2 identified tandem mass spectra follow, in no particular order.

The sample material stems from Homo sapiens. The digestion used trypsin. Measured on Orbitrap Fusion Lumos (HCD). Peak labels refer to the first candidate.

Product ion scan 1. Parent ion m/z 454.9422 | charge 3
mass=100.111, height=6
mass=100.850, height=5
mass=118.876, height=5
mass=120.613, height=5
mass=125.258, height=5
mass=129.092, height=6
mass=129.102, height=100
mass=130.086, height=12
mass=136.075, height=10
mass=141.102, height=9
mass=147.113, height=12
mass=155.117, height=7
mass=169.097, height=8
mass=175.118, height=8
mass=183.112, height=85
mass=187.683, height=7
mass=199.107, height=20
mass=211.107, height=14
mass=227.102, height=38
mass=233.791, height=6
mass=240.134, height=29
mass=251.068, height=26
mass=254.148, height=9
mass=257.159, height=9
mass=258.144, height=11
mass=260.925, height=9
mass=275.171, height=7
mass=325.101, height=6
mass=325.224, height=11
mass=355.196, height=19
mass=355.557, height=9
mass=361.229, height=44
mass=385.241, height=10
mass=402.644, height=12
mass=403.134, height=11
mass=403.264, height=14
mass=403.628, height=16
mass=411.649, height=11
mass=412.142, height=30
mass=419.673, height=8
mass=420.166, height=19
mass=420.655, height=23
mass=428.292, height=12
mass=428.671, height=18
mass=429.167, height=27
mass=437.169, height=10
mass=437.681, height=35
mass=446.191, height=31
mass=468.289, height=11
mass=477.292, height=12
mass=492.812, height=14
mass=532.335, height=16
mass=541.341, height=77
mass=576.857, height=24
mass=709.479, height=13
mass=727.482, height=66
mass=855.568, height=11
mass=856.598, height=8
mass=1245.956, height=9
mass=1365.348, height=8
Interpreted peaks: 129.102 [y1-H2O], 183.112 [a2], 541.341 [y9++], 727.482 [y6], 361.229 [y9+++], 576.857 [y10++], 355.196 [internal-PEK], 532.335 [y9-H2O++], 403.264 [y3], 492.812 [y8++], 211.107 [b2], 130.086 [y1-NH3], 147.113 [y1], 428.292 [y7++], 855.568 [y7], 325.224 [internal-KPV], 258.144 [y2-NH3], 257.159 [y2-H2O], 254.148 [a3], 275.171 [y2]
Putative peptide: [-17.0265]-QVAPEKPVKKQK
Posterior probability: 99%
Monoisotopic mass: 1361.8031 Da
Intensity explained: 51%
Bond coverage: 8 of 11

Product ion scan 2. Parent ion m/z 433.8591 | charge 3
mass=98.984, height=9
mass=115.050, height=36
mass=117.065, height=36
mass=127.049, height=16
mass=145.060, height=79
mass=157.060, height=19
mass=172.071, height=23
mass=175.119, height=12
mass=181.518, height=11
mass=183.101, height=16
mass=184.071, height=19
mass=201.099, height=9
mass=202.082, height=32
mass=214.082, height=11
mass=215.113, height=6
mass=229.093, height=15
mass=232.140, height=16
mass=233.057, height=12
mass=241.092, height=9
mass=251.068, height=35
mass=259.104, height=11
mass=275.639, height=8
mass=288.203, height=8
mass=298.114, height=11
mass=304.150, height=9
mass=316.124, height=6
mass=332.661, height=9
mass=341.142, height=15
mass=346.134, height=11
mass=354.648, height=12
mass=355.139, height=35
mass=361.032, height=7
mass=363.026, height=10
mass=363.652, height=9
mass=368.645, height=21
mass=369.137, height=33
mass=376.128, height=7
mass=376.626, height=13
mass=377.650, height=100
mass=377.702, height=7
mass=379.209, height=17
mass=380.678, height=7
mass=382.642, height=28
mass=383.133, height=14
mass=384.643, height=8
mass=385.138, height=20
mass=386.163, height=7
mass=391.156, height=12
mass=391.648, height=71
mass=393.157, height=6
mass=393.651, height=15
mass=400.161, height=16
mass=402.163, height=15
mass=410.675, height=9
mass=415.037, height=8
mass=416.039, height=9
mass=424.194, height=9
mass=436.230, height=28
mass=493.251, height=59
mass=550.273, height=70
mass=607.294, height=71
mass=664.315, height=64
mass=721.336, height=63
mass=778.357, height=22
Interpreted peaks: 115.050 [b2], 172.071 [b3], 229.093 [b4], 175.119 [y1], 201.099 [a4]
Putative peptide: GGGGGGGGAGEPGGAER
Posterior probability: 90%
Monoisotopic mass: 1298.5600 Da
Intensity explained: 7%
Bond coverage: 4 of 16